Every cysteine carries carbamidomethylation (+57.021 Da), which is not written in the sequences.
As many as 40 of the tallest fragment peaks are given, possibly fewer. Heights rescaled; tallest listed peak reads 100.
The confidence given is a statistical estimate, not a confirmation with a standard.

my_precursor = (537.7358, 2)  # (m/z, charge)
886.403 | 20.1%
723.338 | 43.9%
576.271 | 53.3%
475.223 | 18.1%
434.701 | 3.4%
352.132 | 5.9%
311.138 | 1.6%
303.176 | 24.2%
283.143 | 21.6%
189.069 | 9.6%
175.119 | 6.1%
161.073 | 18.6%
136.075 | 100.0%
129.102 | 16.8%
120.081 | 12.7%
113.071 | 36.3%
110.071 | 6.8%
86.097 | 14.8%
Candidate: GMYFTGDGAR
ID confidence: 0.99
Calculated monoisotopic mass: 1073.4600 Da
Backbone bonds with an ion: 6 of 9
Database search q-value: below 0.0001
Taxon: Pseudomonas putida
Precursor neutral mass: 1073.457 Da
Annotated peaks: [(120.08, "imm. F"), (136.08, "imm. Y"), (161.07, "a2"), (175.12, "y1"), (189.07, "b2"), (283.14, "internal YF-28"), (303.18, "y3"), (311.14, "internal YF"), (352.13, "b3"), (434.70, "y8-18^2+"), (475.22, "y5"), (576.27, "y6"), (723.34, "y7"), (886.40, "y8")]

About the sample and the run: The sample material stems from Pseudomonas putida KT2440. Conditions of this sample: strain: PaW85 (KT2440 isogenic); material: whole cells; genotype: wild type; medium: M9 glucose + casamino acids; time: mid-log phase. Protease: trypsin. Instrument for these spectra: LTQ Orbitrap XL.